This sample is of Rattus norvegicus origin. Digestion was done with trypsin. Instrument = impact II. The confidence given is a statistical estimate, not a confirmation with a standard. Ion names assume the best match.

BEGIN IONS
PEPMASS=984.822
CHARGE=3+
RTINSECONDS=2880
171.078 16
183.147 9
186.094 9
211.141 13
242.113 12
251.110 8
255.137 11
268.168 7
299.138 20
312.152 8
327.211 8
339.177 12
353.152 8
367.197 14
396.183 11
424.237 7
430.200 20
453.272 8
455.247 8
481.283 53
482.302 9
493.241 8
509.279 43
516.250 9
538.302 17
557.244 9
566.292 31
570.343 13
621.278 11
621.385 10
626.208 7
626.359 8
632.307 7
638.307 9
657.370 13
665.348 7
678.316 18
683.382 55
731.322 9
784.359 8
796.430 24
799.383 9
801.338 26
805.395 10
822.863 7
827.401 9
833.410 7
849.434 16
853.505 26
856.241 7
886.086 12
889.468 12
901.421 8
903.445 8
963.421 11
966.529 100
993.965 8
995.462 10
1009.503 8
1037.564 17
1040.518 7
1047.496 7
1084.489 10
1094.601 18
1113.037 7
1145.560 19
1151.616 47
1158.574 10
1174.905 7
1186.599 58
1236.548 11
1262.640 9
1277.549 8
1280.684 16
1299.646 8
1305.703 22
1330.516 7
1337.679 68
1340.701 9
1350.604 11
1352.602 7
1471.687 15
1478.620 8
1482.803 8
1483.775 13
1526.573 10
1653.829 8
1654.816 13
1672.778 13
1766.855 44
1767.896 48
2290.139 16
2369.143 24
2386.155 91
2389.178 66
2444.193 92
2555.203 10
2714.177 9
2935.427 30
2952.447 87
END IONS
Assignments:
y(6)+	570.343
y(7)+ +P[+15.9949]	683.382
y(9)+ +GL	853.505
y(10)+ +P[+15.9949]	966.529
y(11)+ +A	1037.564
y(12)+ +G	1094.601
y(13)+ +G	1151.616
y(14)+ +E	1280.684
y(15)+ +G	1337.679
y(25)+	2290.139
y(25)++	1145.560
y(27)+ +GP	2444.193
b(2)+ +GP[+15.9949]	171.078
b(3)+ +A	242.113
b(4)+ +G	299.138
b(5)+ +P	396.183
b(6)+ +I	509.279
b(7)+ +G	566.292
b(10)+ +PP[+15.9949]G	833.410
b(19)+	1672.778
b(20)++ +E	901.421
b(23)++ +GGA	993.965
y(14)-H2O+	1262.640
y(26)-H2O+	2369.143
b(18)-H2O++	799.383
a(7)+	538.302
parent+	2952.447
internal-GPI	268.168
Top hit: GP[+15.9949]AGPIGPP[+15.9949]GP[+15.9949]AGQP[+15.9949]GDKGEGGAP[+15.9949]GLP[+15.9949]GIAGPR (prob. 70%); or anything else (prob. 30%)
Measured neutral mass: 2951.444 Da